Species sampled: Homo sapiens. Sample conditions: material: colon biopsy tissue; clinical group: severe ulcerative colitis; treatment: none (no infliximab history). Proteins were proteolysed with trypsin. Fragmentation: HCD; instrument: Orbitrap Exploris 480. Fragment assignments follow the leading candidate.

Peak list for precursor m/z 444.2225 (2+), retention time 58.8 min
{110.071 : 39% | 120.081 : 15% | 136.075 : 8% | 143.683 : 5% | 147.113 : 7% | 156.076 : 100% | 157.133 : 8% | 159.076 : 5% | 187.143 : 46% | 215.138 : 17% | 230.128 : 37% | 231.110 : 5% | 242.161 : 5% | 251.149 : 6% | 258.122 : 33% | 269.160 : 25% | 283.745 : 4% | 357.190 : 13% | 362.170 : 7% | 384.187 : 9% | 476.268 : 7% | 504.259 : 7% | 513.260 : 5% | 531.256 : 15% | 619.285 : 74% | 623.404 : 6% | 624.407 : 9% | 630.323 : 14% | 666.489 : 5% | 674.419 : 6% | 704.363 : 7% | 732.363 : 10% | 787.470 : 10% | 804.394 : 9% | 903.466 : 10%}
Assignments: 156.076 [y1 +H], 269.160 [y2 +I], 384.187 [y3 +D], 531.256 [y4 +F], 357.190 [b3 +RAE], 504.259 [b4 +F], 619.285 [b5 +D], 732.363 [b6 +I], 251.149 [y2-H2O], 110.071 [Imm-H], 120.081 [Imm-F]
Plausible peptides:
#1 RAEFDIH (95%)
Formula: C39H58N12O12 | Theoretical neutral mass: 886.4297 Da | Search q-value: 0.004 | From protein: GATOR2 complex protein MIOS (MIOS, Q9NXC5) | Residues: 713-719 | Specificity: one end was not made by the enzyme